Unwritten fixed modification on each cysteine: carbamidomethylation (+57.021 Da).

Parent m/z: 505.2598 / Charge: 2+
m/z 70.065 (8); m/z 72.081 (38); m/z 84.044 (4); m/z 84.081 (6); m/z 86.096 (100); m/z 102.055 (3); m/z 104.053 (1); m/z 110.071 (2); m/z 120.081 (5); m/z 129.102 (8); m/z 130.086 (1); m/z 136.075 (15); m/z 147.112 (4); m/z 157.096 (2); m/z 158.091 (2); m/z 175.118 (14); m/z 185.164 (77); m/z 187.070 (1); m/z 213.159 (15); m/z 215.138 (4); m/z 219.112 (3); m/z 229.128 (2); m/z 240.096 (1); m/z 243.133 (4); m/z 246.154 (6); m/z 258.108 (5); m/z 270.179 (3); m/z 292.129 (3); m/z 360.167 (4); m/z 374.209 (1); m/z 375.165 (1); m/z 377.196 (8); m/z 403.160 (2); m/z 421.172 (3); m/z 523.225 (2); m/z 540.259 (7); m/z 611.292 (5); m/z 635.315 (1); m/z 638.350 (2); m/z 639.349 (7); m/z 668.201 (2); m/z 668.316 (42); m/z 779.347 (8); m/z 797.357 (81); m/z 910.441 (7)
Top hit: VIEGAYMAR
Probability: 0.99
Modified residues: none
Formula: C44H72N12O13S
Calculated mass: 1008.5063 Da
Share of listed intensity explained: 89%
Bond coverage: 8 of 8
From protein: Dihydrolipoamide acetyltransferase component of pyruvate dehydrogenase complex (MEDL_43426, A0A8S3TA35)
Position in protein: 465-473
Order not fixed by the main ion series: none
Annotated peaks: 86.096 imm L/I, 797.357 y7, 185.164 a2, 668.316 y6, 72.081 imm V, 213.159 b2, 136.075 imm Y, 175.118 y1, 377.196 y3, 779.347 y7-H2O, 910.441 y8, 540.259 y4, 246.154 y2, 611.292 y5, 258.108 internal EGA, 215.138 internal IE-CO, 360.167 y3-NH3, 243.133 internal IE, 84.044 imm E-H2O, 102.055 imm E, 292.129 internal GAY, 421.172 internal EGAY, 158.091 y1-NH3, 229.128 y2-NH3, 187.070 internal EG, 104.053 imm M, 240.096 internal EGA-H2O

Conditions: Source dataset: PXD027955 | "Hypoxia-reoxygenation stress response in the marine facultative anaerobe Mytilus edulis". Source organism: Mytilus edulis. Experimental condition: material: digestive gland mitochondria; extract: phosphoprotein enrichment; treatment: hypoxia-reoxygenation (10 min anoxia, 15 min reoxygenation). Protease for the digest: trypsin. Instrument = Q Exactive.